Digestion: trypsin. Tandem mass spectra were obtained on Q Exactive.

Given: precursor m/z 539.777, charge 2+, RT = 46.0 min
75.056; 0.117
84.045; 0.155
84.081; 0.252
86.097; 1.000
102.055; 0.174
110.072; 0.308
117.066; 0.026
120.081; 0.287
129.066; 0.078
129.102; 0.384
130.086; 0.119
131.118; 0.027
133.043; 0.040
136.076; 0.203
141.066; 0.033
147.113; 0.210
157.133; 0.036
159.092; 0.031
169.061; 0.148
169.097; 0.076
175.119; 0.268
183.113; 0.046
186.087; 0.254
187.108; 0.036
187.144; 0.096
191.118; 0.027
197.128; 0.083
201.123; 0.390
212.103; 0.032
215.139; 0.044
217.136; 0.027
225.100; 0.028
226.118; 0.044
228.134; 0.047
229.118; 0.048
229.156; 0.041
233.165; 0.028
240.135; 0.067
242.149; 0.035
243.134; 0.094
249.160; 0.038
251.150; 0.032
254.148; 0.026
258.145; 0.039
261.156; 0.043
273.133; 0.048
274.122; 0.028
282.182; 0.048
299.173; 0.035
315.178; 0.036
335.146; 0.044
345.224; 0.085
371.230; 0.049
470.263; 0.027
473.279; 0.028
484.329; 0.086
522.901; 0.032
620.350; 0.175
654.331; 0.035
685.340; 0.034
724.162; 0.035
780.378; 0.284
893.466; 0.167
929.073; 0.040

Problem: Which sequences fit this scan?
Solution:
  GQLC[+57.0215]FQGLR, confident

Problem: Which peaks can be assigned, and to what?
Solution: Imm-Q-NH3 = 84.045, Imm-L/I = 86.097, Imm-F = 120.081, Imm-C(cam) = 133.043, b2-NH3+ = 169.061, y1+ = 175.119, b2+ = 186.087, b3+ = 299.173, y3+ = 345.224, y4+ = 473.279, y5+ = 620.350, y6+ = 780.378, y7+ = 893.466

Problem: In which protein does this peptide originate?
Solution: Plectin (PLEC, A0AC11DDR3), residues 3094 to 3102 (shared; other genes: 1).

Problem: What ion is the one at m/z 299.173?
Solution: The ion observed at m/z 299.173 is b3+. It represents the first 3 residues (GQL), charge 1+.

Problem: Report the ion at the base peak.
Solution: Peak m/z 86.097 -> Imm-L/I: the immonium ion of leucine or isoleucine.

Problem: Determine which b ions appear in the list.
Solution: b2 and b3.